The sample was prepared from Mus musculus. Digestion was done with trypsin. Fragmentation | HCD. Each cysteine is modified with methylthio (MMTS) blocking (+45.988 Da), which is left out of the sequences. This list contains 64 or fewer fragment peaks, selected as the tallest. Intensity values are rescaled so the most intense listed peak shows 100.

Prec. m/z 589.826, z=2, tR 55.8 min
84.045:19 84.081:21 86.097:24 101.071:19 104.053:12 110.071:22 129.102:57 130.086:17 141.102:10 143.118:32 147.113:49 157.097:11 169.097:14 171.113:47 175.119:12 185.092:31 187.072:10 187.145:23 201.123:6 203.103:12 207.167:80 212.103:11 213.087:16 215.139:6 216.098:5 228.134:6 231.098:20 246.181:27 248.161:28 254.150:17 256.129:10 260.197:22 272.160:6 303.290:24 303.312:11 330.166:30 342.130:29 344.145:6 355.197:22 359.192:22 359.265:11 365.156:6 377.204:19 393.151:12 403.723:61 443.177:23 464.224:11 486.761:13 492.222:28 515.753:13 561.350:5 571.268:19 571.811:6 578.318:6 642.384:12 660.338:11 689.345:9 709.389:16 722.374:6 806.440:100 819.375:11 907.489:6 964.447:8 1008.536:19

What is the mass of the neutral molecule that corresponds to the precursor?
By the relation M = (m/z − 1.00728) × 2, M is 1177.637 Da.

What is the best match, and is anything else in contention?
VATTPGAATYVK, near certain

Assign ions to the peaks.
mz,ion
147.113,y1+
246.181,y2+
709.389,y7+
355.197,y7++
806.440,y8+
403.723,y8++
907.489,y9+
1008.536,y10+
171.113,b2+
272.160,b3+
129.102,y1-H2O+
130.086,y1-NH3+
254.150,b3-H2O+
143.118,a2+
256.129,int TPG
84.081,immonium K-NH3

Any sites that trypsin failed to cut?
No missed cleavages.

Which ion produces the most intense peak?
Peak m/z 806.440 -> y8+: the last 8 residues (PGAATYVK), charge 1+.